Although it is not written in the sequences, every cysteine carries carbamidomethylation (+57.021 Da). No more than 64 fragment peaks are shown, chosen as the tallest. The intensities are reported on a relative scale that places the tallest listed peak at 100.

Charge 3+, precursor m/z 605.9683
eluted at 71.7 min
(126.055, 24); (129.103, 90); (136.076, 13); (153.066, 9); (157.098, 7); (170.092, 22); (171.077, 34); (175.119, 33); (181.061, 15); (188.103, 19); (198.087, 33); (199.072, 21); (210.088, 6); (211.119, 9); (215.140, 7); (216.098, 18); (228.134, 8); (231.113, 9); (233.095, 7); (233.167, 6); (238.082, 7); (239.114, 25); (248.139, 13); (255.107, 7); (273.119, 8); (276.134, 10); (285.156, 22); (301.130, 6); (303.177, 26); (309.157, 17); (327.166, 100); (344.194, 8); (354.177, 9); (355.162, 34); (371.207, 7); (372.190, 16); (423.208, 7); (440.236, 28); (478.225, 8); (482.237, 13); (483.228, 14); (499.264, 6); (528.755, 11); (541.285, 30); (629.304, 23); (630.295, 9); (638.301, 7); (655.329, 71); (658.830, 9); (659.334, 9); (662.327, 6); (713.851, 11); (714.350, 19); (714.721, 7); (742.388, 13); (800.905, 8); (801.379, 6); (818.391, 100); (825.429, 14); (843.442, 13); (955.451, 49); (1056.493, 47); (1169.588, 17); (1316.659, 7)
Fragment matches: 129.103 = internal GV-28, 136.076 = imm(Y), 157.098 = internal GV, 175.119 = y(1), 188.103 = a(2), 198.087 = b(2)-18, 199.072 = b(2)-17, 211.119 = internal TH-28, 215.140 = internal LT, 216.098 = b(2), 228.134 = internal VQ, 239.114 = internal TH, 248.139 = internal QF-28, 255.107 = b(3)-18, 273.119 = b(3), 276.134 = internal QF, 285.156 = internal GVQ, 301.130 = internal HY, 303.177 = y(2), 344.194 = a(4), 354.177 = b(4)-18, 355.162 = b(4)-17, 372.190 = b(4), 423.208 = y(3)-17, 440.236 = y(3), 478.225 = y(7)^2, 482.237 = b(5)-18, 483.228 = b(5)-17, 499.264 = internal FLTH, 528.755 = y(8)^2, 541.285 = y(4), 629.304 = b(6)-18, 630.295 = b(6)-17, 638.301 = b(11)^2, 655.329 = y(5), 658.830 = y(10)^2, 659.334 = y(10)^2 isotope, 713.851 = y(11)-18^2, 714.350 = y(11)-17^2, 742.388 = b(7)-18, 800.905 = y(13)^2, 801.379 = y(6)-17, 818.391 = y(6), 843.442 = b(8)-18, 955.451 = y(7), 1056.493 = y(8), 1169.588 = y(9), 1316.659 = y(10)
Possible identities:
1) QSGVQFLTHYNTHQR: confident, 99%
Modified residues: none | Chemical formula: C79H118N26O24 | Calculated mass: 1814.8812 Da | Share of listed intensity explained: 77% | Species: Leishmania tarentolae | Order not fixed by the main ion series: Q1-S2

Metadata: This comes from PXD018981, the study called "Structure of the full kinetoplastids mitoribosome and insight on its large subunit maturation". Species in the dataset: Leishmania tarentolae and Trypanosoma cruzi cruzi. Proteins were digested with trypsin. Acquisition instrument: Q Exactive.